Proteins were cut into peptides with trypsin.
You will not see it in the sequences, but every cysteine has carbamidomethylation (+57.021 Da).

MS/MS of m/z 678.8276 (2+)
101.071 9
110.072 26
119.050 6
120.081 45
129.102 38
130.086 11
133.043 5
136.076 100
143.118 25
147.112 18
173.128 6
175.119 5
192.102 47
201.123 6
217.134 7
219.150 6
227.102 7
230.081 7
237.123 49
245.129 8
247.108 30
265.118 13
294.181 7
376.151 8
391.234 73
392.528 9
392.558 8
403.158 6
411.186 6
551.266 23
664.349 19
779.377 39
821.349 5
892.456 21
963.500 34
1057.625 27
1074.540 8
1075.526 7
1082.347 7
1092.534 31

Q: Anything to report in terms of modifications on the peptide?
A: No, nothing to report.

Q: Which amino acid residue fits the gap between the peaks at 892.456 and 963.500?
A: Observed 71.044, residue mass 71.037, matched to alanine (A).

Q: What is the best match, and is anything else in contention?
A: YTEALDLCPFK
Posterior probability: 99%

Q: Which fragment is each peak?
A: 120.08 is imm. F; 129.10 is y1-18; 130.09 is y1-17; 133.04 is imm. C(cam); 136.08 is imm. Y; 147.11 is y1; 217.13 is int PF-28; 237.12 is a2; 245.13 is int PF; 247.11 is b2-18; 265.12 is b2; 294.18 is y2; 376.15 is b3-18; 391.23 is y3; 551.27 is y4; 664.35 is y5; 779.38 is y6; 892.46 is y7; 963.50 is y8; 1074.54 is y9-18; 1075.53 is y9-17; 1092.53 is y9

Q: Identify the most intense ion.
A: The annotation at m/z 136.076 is imm. Y, which stands for the immonium ion of tyrosine.

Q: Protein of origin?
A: Putative tetratricopeptide protein (G4VA50), residues 91 to 101.

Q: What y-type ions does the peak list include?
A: y1, y2, y3, y4, y5, y6, y7, y8 and y9.

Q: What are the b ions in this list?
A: b2.